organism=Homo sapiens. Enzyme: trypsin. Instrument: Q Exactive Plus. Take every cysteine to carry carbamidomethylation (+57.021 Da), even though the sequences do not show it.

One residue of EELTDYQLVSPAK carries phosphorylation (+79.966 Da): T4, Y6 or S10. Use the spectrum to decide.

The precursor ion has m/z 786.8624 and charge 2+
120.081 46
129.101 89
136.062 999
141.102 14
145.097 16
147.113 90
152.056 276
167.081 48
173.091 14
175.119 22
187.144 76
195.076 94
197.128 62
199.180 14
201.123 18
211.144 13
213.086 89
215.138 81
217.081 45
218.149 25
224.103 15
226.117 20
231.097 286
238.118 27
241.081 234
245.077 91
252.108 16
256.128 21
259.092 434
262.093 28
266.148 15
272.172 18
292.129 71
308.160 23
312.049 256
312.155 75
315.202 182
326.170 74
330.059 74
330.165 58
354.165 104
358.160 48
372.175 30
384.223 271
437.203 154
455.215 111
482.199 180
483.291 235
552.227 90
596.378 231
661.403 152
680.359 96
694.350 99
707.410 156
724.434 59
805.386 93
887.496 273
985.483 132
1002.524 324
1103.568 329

The modification sits at S10, so the peptide is EELTDYQLVS(ph)PAK. y4 at 482.199 and y6 at 694.350 can be matched with the modification on S10, but not with it on Y6. The fragment evidence, y4 at 482.199 and y6 at 694.350, agrees with S10 but not with T4.

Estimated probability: 0.99
Peaks accounted for: y1-18 129.101, y1 147.113, LT-28 internal 187.144, LT-18 internal 197.128, y2-17 201.123, LT internal 215.138, TD internal 217.081, y2 218.149, a2 231.097, b2-18 241.081, b2 259.092, YQ internal 292.129, LTD-18 internal 312.155, y3 315.202, LTD internal 330.165, b3-18 354.165, b3 372.175, y4-98 384.223, b4-18 455.215, y4 482.199, y5-98 483.291, y6-98 596.378, y6 694.350, y7-98 724.434, y7-17 805.386, y8-98 887.496, y9-98 1002.524, y10-98 1103.568